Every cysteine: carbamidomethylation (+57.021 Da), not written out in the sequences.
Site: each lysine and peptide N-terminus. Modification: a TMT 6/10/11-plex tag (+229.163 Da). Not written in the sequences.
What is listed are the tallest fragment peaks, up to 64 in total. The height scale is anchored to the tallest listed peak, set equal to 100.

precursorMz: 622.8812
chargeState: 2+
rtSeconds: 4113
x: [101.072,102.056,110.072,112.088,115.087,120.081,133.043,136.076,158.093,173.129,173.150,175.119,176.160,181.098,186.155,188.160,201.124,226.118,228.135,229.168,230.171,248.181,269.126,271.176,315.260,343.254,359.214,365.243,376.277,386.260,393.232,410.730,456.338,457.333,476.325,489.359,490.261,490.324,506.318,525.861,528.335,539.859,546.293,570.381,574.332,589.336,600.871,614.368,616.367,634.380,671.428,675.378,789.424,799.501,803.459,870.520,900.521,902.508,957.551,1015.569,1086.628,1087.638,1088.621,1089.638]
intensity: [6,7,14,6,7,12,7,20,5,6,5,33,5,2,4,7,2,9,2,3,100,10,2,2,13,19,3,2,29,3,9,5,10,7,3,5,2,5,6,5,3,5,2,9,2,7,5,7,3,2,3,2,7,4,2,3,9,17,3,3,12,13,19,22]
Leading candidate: ILNTQASIR, 0.99
Chemical formula: C51[13C]4H98N15[15N]O16
Theoretical neutral mass: 1243.7451 Da
Error: +2.2 ppm
Matched intensity: 44%
Backbone bonds with an ion: 7 of 8
Protein: Ig-like domain-containing protein (A0ABI7Y275)
Location: 193-201
Protein's organism: Felis catus
Observed mass: 1243.748 Da
Peptide ends: one end was not made by the enzyme
Labelled peaks:
whole tag 230.171
y1 175.119
b1 343.254
y8 902.508
a1 315.260
b2 456.338
b3 570.381
precursor-NH3 2+ 614.368
y7 789.424
imm. R-NH3 112.088
imm. Q 101.072
y1-NH3 158.093
b7 957.551
b4 671.428
b6 870.520
y2-NH3 271.176
y5 574.332
y6 675.378

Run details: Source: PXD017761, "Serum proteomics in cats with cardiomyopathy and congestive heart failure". Biological source: Felis catus. Recorded for this sample: material: serum. Cleaved with trypsin. Mass spectrometer: Q Exactive.